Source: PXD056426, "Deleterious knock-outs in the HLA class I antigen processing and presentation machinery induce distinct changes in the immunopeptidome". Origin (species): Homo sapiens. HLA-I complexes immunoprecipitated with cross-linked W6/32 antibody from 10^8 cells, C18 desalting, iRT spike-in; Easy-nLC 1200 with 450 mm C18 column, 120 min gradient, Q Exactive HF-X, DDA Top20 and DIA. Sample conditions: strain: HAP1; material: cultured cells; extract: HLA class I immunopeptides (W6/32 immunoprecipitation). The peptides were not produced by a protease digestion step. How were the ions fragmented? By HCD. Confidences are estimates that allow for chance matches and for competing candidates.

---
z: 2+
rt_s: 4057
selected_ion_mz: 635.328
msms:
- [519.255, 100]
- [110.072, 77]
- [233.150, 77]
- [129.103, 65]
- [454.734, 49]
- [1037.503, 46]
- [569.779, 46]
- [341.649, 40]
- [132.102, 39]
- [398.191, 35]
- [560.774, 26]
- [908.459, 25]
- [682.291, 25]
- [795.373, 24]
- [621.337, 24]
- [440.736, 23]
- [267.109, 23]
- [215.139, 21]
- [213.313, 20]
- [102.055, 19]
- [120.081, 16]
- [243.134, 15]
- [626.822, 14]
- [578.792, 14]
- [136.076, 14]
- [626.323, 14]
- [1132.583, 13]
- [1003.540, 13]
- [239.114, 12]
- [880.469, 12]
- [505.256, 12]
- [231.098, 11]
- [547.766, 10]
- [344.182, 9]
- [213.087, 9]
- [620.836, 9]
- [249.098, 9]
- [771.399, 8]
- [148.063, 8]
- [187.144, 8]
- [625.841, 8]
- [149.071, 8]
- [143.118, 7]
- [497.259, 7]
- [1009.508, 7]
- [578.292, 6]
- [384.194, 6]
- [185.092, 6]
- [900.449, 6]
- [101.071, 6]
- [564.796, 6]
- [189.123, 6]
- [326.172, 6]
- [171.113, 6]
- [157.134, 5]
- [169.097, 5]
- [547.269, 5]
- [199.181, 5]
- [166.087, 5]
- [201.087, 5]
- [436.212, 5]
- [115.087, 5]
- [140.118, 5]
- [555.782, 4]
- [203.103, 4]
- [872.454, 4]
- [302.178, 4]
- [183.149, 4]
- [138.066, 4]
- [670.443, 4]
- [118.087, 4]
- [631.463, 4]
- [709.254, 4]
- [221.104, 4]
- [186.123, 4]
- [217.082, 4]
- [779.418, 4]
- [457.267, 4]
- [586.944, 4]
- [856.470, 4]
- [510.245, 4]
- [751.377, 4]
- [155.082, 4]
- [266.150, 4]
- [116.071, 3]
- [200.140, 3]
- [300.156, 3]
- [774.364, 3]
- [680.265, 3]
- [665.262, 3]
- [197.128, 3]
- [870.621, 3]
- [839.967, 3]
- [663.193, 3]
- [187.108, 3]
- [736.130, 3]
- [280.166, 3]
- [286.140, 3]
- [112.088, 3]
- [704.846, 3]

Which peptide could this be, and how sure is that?
1. HESRGDILETL | very strong

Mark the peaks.
102.055 is imm E, 110.072 is imm H, 112.088 is imm R-NH3, 132.102 is y_1, 203.103 is int ET-CO, 213.087 is int ET-H2O, 215.139 is y_2-H2O, 217.082 is int ES, 231.098 is int ET, 233.150 is y_2, 239.114 is a_2, 243.134 is int LE, 249.098 is b_2-H2O, 267.109 is b_2, 286.140 is int GDI, 341.649 is b_6²⁺, 344.182 is y_3-H2O, 398.191 is b_7²⁺, 454.734 is b_8²⁺, 457.267 is y_4-H2O, 510.245 is b_4, 519.255 is b_9²⁺, 560.774 is b_10-H2O²⁺, 569.779 is b_10²⁺, 626.323 is prec-H2O²⁺, 626.822 is prec-H2O²⁺ isotope, 665.262 is b_6-NH3, 682.291 is b_6, 795.373 is b_7, 880.469 is a_8, 908.459 is b_8, 1003.540 is y_9, 1009.508 is a_9, 1037.503 is b_9, 1132.583 is y_10

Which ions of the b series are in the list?
b2, b4, b6, b7, b8, b9 and b10.

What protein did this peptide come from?
Mitotic deacetylase-associated SANT domain protein (MIDEAS, Q6PJG2), residues 796 to 806.

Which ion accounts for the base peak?
The annotation at m/z 519.255 is b_9²⁺, which stands for the first 9 residues (HESRGDILE), charge 2+.